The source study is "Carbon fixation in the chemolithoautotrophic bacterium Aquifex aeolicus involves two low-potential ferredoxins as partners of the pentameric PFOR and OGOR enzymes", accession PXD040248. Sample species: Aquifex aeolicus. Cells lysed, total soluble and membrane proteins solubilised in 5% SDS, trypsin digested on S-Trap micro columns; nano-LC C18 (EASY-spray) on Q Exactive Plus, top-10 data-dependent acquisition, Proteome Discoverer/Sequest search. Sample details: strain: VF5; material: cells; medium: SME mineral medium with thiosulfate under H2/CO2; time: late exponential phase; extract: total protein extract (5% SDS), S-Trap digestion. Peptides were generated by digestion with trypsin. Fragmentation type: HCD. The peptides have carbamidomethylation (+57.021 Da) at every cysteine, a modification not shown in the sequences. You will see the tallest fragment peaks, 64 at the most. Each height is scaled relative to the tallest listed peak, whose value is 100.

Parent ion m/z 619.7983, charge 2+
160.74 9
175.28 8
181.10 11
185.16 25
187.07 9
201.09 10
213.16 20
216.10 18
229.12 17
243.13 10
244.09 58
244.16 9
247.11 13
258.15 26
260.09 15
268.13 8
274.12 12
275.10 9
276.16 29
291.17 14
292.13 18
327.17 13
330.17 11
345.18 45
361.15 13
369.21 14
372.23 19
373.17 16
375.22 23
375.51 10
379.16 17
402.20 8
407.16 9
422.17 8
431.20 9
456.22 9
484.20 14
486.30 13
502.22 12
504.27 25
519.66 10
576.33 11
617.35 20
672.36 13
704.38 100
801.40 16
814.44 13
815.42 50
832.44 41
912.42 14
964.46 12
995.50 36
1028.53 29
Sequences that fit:
1. GGEYQSLEVEK	very high, 99%
Modified residues: none
Chemical formula: C53H83N13O21
Precursor error: -0.5 ppm
Explained intensity: 53%
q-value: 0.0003
Species: Aquifex aeolicus
Cleavage: one end was not made by the enzyme
Labelled peaks: y2 276.16 | y3 375.22 | y4 504.27 | y5 617.35 | y6 704.38 | y7 832.44 | y8 995.50 | b3 244.09 | b4 407.16 | y2-H2O 258.15 | y7-H2O 814.44 | y7-NH3 815.42 | a3 216.10 | a4 379.16 | internal GE 187.07 | internal EV 229.12 | internal LE 243.13 | internal YQ 292.13 | internal SLE 330.17